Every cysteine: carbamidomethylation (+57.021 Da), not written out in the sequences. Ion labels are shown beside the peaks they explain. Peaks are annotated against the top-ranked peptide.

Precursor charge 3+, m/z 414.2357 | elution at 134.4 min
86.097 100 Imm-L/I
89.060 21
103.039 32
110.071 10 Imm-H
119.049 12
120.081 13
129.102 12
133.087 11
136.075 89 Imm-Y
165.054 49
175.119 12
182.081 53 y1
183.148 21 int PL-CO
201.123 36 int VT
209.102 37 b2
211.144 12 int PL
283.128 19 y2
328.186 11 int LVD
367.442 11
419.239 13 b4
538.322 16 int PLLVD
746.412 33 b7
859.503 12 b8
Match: AHPLLVDIVTY (0.99)
PTMs: none
Chemical formula: C59H93N13O16
Precursor error: -0.8 ppm
Matched intensity: 73%
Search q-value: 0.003
Termini: one end was not made by the enzyme
Residues the ladder does not order: A1-H2, P3-L4, L5-D7

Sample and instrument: The protease here was trypsin. Instrument for these spectra: Q Exactive Plus.